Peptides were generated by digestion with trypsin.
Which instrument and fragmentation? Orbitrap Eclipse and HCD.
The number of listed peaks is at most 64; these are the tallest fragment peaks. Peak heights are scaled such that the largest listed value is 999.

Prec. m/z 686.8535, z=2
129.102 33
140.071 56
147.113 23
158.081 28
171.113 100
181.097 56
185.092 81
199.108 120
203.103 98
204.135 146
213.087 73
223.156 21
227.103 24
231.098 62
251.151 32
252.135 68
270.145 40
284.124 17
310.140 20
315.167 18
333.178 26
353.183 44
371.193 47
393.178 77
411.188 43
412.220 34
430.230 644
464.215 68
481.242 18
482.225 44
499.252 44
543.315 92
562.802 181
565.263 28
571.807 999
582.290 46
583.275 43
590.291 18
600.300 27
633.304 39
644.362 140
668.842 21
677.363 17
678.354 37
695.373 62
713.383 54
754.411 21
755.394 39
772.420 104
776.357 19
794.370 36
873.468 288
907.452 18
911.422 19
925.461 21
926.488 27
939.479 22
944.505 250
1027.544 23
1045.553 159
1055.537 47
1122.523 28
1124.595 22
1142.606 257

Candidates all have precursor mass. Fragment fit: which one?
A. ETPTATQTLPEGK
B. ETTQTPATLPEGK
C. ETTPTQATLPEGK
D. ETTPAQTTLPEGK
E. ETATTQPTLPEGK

A, which is ETPTATQTLPEGK.

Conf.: confident
Ions assigned:
129.102 y1-H2O
147.113 y1
171.113 internal TP-CO
181.097 internal TP-H2O
199.108 internal TP
203.103 a2
204.135 y2
213.087 b2-H2O
227.103 internal PE
231.098 b2
252.135 internal PTA-H2O
270.145 internal PTA
284.124 internal PEG
310.140 b3-H2O
315.167 y3-H2O
333.178 y3
371.193 internal TPTA
411.188 b4-H2O
412.220 y4-H2O
430.230 y4
482.225 b5-H2O
499.252 internal PTATQ
543.315 y5
562.802 y11-H2O^2
571.807 y11^2
583.275 b6-H2O
600.300 internal PTATQT
644.362 y6
754.411 y7-H2O
755.394 y7-NH3
772.420 y7
873.468 y8
925.461 b9-H2O
926.488 y9-H2O
944.505 y9
1027.544 y10-H2O
1045.553 y10
1124.595 y11-H2O
1142.606 y11